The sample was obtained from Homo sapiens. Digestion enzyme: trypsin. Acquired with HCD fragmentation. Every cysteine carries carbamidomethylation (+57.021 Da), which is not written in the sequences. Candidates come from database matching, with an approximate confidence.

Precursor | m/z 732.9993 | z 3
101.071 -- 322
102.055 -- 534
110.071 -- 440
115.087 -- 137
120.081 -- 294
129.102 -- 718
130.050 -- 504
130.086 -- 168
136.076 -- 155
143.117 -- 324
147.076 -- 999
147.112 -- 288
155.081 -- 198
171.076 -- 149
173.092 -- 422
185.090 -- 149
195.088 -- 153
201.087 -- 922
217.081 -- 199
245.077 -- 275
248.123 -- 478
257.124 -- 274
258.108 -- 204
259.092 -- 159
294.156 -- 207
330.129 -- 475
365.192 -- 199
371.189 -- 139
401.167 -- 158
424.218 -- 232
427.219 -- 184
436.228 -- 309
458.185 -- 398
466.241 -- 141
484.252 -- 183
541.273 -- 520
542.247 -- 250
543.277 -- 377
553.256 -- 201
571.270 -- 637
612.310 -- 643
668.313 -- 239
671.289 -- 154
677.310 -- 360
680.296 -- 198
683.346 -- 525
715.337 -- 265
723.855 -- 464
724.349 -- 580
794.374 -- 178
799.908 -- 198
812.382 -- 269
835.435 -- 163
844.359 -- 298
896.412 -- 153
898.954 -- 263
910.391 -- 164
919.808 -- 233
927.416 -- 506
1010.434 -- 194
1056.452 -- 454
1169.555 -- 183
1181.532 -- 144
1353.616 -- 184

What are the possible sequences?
{"AEEAGIGDTPSLEDEAAGHVTQ": "99%"}

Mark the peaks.
147.076 y1+, 201.087 b2+, 612.310 y6+, 571.270 b6+, 102.055 imm(E), 683.346 y7+, 541.273 y5+, 927.416 y9+, 130.050 y1-NH3+, 248.123 y2+, 330.129 b3+, 1056.452 y10+, 110.071 imm(H), 173.092 a2+, 458.185 b5+, 543.277 a6+, 677.310 y13++, 101.071 imm(Q), 844.359 b9+, 245.077 int(ED), 812.382 y8+, 542.247 int(PSLED), 668.313 y13-H2O++, 294.156 int(GHV), 258.108 int(EAG), 553.256 b6-H2O+, 217.081 int(DT), 365.192 int(AGHV), 1010.434 b11-H2O+, 427.219 int(PSLE), 1353.616 y13+, 484.252 y4+, 1169.555 y11+, 794.374 y8-H2O+, 910.391 y9-NH3+, 259.092 int(EE), 401.167 b4+, 671.289 int(PSLEDE), 195.088 int(GH), 185.090 int(PS), 466.241 y4-H2O+, 371.189 int(EAGI)

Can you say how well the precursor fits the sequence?
With a calculated m/z of 733.0012, the error comes to -2.6 ppm.

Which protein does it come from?
Microtubule-associated protein tau (MAPT, P10636), residues 103 to 124.